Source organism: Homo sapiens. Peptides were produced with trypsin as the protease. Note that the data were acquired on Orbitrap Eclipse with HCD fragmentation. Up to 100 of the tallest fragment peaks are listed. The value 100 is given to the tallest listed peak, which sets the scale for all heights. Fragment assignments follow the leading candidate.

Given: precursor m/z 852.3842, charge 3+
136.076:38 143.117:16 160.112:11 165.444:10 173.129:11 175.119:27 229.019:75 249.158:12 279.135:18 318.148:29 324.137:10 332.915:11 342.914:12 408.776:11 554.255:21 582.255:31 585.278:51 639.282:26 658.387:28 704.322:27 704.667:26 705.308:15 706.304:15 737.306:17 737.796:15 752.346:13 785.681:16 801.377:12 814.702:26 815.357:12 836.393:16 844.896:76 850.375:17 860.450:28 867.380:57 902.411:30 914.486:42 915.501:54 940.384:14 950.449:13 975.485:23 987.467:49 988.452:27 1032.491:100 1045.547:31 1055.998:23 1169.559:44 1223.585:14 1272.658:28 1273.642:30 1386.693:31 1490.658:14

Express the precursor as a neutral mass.
In daltons, 2554.131, from (m/z − 1.00728) × 3.

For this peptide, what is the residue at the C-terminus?
R (arginine).

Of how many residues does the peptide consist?
The peptide is 23 residues long.

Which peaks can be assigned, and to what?
  175.119 y1 +R
  658.387 y5
  860.450 y7 +SD
  975.485 y8 +D
  1032.491 y9 +G
  1169.559 y10 +H
  585.278 y10++
  1490.658 y13 +GTY
  844.896 y15++ +PT
  902.411 y16++ +D
  987.467 y18++ +GI
  1055.998 y19++ +H
  814.702 y22+++ +SDE
  582.255 b5
  639.282 b6 +G
  752.346 b7 +I
  867.380 b8 +D
  836.393 y15-NH3++
  950.449 y17-NH3++
  940.384 b18-H2O++
  173.129 a2
  554.255 a5
  136.076 Imm-Y

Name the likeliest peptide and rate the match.
ISDEHGIDPTGTYHGDSDLQLER
Posterior probability: 0.90